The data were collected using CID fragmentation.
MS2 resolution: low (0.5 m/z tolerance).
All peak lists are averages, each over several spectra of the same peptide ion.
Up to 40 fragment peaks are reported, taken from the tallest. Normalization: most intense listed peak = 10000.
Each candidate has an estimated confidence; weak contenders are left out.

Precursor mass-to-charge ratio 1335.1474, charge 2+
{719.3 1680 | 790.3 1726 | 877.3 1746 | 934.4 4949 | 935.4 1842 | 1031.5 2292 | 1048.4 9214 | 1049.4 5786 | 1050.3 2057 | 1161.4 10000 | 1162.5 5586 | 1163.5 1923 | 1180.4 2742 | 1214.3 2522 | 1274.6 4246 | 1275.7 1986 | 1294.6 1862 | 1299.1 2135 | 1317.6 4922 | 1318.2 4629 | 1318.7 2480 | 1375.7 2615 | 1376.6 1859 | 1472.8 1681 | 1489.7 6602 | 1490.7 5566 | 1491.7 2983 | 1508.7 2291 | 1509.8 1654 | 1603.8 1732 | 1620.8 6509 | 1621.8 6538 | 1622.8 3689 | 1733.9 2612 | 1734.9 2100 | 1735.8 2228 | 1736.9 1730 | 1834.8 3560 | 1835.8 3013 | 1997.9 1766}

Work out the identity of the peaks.
y7+ 719.3, y8+ 790.3, y9+ 877.3, y10+ 934.4, y10+ isotope 935.4, b8-H2O+ 1031.5, y11+ 1048.4, y12+ 1161.4, y12+ isotope 1162.5, b9+ 1180.4, y22++ 1214.3, y13+ 1274.6, y13+ isotope 1275.7, b10+ 1294.6, y14+ 1375.7, y14+ isotope 1376.6, y15+ 1489.7, y15+ isotope 1490.7, b12+ 1508.7, b12+ isotope 1509.8, b13-H2O+ 1603.8, y16+ 1620.8, y17+ 1733.9, y17+ isotope 1734.9, y18+ 1834.8, y18+ isotope 1835.8, y19+ 1997.9

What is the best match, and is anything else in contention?
  IEKDWYTLMNTIINGSASEADAAR (99%)

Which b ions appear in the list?
b9, b10 and b12.